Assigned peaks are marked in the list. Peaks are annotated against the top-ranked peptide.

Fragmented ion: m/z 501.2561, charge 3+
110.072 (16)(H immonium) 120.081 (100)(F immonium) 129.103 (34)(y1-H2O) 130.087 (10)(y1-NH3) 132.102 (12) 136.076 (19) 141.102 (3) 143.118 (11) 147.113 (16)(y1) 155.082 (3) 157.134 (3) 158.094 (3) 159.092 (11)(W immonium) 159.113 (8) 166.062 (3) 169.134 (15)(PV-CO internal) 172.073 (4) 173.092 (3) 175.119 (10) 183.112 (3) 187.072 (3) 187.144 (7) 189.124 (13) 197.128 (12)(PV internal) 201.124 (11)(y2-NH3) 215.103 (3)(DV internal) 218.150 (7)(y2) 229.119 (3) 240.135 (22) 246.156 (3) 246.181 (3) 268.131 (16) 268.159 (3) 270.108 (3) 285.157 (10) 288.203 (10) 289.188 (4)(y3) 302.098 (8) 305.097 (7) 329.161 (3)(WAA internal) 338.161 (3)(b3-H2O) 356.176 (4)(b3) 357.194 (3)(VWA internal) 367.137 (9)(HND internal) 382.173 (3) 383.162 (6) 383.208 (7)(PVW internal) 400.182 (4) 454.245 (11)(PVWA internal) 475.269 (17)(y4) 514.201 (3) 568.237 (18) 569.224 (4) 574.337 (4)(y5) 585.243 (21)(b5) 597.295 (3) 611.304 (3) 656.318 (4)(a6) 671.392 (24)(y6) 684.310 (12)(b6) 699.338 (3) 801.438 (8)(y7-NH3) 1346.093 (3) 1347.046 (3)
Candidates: {"AFHNDVFPVWAAK": 0.90}
Modified residues: none | Chemical formula: C73H100N18O17 | Error: -3.3 ppm | Explained intensity: 60% | Cleavages seen: 9 of 12 | Protein match: Ornithine aminotransferase (SMACR_02234, A0A8S8ZBE3) | Taxon: Sordaria macrospora | Residues the ladder does not order: A1-H3, N4-D5

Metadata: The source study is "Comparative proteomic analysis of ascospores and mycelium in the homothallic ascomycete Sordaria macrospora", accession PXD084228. The material is from Sordaria macrospora. The study compares the proteomes of wild-type Sordaria macrospora sexual spores (ascospores) and vegetative mycelium to understand spore stress resistance. Three biological replicates per stage were analysed by label-free quantitative LC-MS after gel fractionation of each sample. Cleaved with trypsin. Recorded with HCD fragmentation (instrument: Q Exactive HF).